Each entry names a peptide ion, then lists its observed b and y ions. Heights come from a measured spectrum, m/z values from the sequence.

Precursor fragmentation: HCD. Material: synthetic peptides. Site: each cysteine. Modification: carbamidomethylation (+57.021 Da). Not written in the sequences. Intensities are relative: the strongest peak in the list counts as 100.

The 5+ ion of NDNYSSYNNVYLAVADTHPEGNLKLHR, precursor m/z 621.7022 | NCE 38
• 1416.734 (2) "y12"
• 1200.660 (5) "y10"
• 1072.397 (2) "b9"
• 1063.601 (100) "y9"
• 967.516 (6) "y17^2"
• 966.548 (8) "y8"
• 885.984 (7) "y16^2"
• 837.505 (14) "y7"
• 829.442 (36) "y15^2"
• 793.924 (18) "y14^2"
• 780.484 (2) "y6"
• 744.389 (40) "y13^2"
• 708.871 (11) "y12^2"
• 681.247 (2) "b6"
• 666.441 (4) "y5"
• 651.357 (20) "y11^2"
• 600.833 (14) "y10^2"
• 594.215 (3) "b5"
• 553.357 (8) "y4"
• 532.304 (41) "y9^2"
• 529.618 (5) "y14^3"
• 507.183 (14) "b4"
• 496.595 (6) "y13^3"
• 483.778 (2) "y8^2"
• 472.916 (2) "y12^3"
• 434.574 (2) "y11^3"
• 425.262 (17) "y3"
• 419.256 (6) "y7^2"
• 400.891 (3) "y10^3"
• 344.120 (19) "b3"
• 312.178 (12) "y2"
• 230.077 (29) "b2"
• 175.119 (30) "y1"

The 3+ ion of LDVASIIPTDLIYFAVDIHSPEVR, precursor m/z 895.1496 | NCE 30
• 1972.017 (3) "y17"
• 1545.806 (9) "y13"
• 1432.722 (46) "y12"
• 1269.659 (33) "y11"
• 1178.631 (3) "y21^2"
• 1143.112 (8) "y20^2"
• 1122.590 (34) "y10"
• 1099.596 (7) "y19^2"
• 1051.553 (26) "y9"
• 1043.054 (40) "y18^2"
• 986.512 (100) "y17^2"
• 952.485 (29) "y8"
• 937.986 (3) "y16^2"
• 887.462 (3) "y15^2"
• 837.458 (25) "y7"
• 829.949 (4) "y14^2"
• 773.407 (3) "y13^2"
• 724.374 (26) "y6"
• 716.865 (7) "y12^2"
• 712.424 (5) "b7"
• 635.333 (1) "y11^2"
• 599.340 (17) "b6"
• 587.315 (28) "y5"
• 561.799 (1) "y10^2"
• 500.283 (30) "y4"
• 486.256 (18) "b5"
• 399.224 (26) "b4"
• 328.187 (35) "b3"
• 274.187 (12) "y2"
• 229.118 (30) "b2"
• 175.119 (7) "y1"

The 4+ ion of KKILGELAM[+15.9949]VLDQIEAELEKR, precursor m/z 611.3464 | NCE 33
• 1343.717 (2) "y11"
• 1230.632 (8) "y10"
• 1115.605 (6) "y9"
• 1099.654 (4) "b10"
• 1000.586 (7) "b9"
• 987.547 (19) "y8"
• 980.506 (1) "y17^2"
• 949.519 (1) "b17^2"
• 874.463 (51) "y7"
• 853.551 (16) "b8"
• 830.932 (19) "y14^2"
• 795.414 (40) "y13^2"
• 784.958 (4) "b14^2"
• 782.513 (17) "b7"
• 745.420 (45) "y6"
• 728.416 (13) "b13^2"
• 721.896 (63) "y12^2"
• 674.383 (22) "y5"
• 672.362 (100) "y11^2"
• 669.429 (33) "b6"
• 664.386 (9) "b12^2"
• 615.820 (73) "y10^2"
• 606.873 (8) "b11^2"
• 591.985 (3) "y15^3"
• 558.306 (21) "y9^2"
• 554.291 (7) "y14^3"
• 550.331 (22) "b10^2"
• 545.341 (23) "y4"
• 540.387 (4) "b5"
• 530.612 (8) "y13^3"
• 500.797 (40) "b9^2"
• 494.277 (17) "y8^2"
• 483.365 (15) "b4"
• 448.577 (3) "y11^3"
• 443.260 (2) "b12^3"
• 437.735 (12) "y7^2"
• 432.257 (18) "y3"
• 427.279 (21) "b8^2"
• 391.760 (15) "b7^2"
• 373.214 (15) "y6^2"
• 370.281 (14) "b3"
• 337.695 (4) "y5^2"
• 335.218 (5) "b6^2"
• 303.214 (29) "y2"
• 273.174 (6) "y4^2"
• 257.197 (11) "b2"
• 242.186 (2) "b4^2"
• 175.119 (24) "y1"
• 152.111 (2) "y2^2"
• 129.102 (27) "b2^2"

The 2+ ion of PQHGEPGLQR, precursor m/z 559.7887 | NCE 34
• 893.459 (56) "y8"
• 756.400 (62) "y7"
• 699.378 (9) "y6"
• 570.336 (52) "y5"
• 549.242 (10) "b5"
• 511.262 (7) "y9^2"
• 447.233 (100) "y8^2"
• 420.199 (3) "b4"
• 363.178 (13) "b3"
• 303.178 (4) "y2"
• 226.119 (31) "b2"
• 175.119 (11) "y1"

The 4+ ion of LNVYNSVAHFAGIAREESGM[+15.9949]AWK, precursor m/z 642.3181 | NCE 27
• 1039.000 (6) "y19^2"
• 998.505 (6) "b9"
• 981.978 (4) "y18^2"
• 888.928 (24) "y16^2"
• 853.409 (16) "y15^2"
• 818.394 (43) "y22^3"
• 807.387 (9) "b22^3"
• 790.409 (7) "b7"
• 784.880 (9) "y14^2"
• 780.379 (80) "y21^3"
• 747.357 (100) "y20^3"
• 711.346 (10) "y13^2"
• 693.002 (62) "y19^3"
• 675.827 (8) "y12^2"
• 654.988 (14) "y18^3"
• 637.320 (6) "b12^2"
• 625.977 (5) "y17^3"
• 624.651 (9) "b17^3"
• 608.286 (5) "y5"
• 327.203 (17) "b3"
• 228.134 (79) "b2"
• 147.113 (11) "y1"

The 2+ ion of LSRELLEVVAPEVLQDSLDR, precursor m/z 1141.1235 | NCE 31
• 1795.980 (7) "y16"
• 1791.985 (41) "b16"
• 1682.896 (8) "y15"
• 1569.812 (6) "y14"
• 1440.769 (19) "y13"
• 1341.701 (23) "y12"
• 1336.747 (12) "b12"
• 1242.632 (24) "y11"
• 1171.595 (20) "y10"
• 1110.652 (21) "b10"
• 1084.582 (6) "y19^2"
• 1041.066 (6) "y18^2"
• 1039.615 (15) "b9"
• 945.500 (17) "y8"
• 940.546 (8) "b8"
• 841.478 (24) "b7"
• 490.262 (100) "y4"
• 486.267 (10) "b4"
• 357.224 (10) "b3"
• 175.119 (74) "y1"

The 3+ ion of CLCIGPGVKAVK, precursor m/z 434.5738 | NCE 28
• 868.561 (7) "y9"
• 857.401 (3) "b8"
• 758.332 (3) "b7"
• 755.477 (60) "y8"
• 698.456 (22) "y7"
• 604.258 (6) "b5"
• 601.403 (9) "y6"
• 571.342 (13) "y11^2"
• 547.237 (2) "b4"
• 544.382 (4) "y5"
• 528.770 (5) "b10^2"
• 514.800 (100) "y10^2"
• 445.313 (7) "y4"
• 434.153 (8) "b3"
• 378.242 (53) "y8^2"
• 349.732 (24) "y7^2"
• 317.218 (8) "y3"
• 274.122 (47) "b2"
• 246.181 (4) "y2"
• 223.160 (3) "y4^2"
• 147.113 (41) "y1"

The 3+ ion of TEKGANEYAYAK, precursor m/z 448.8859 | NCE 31
• 986.458 (5) "y9"
• 744.356 (15) "y6"
• 730.337 (24) "b7"
• 622.301 (5) "y11^2"
• 615.314 (45) "y5"
• 601.294 (17) "b6"
• 557.780 (16) "y10^2"
• 487.251 (36) "b5"
• 452.250 (100) "y4"
• 381.213 (48) "y3"
• 365.672 (6) "b7^2"
• 308.160 (7) "y5^2"
• 301.151 (3) "b6^2"
• 231.098 (12) "b2"
• 226.629 (5) "y4^2"
• 218.150 (44) "y2"
• 147.113 (39) "y1"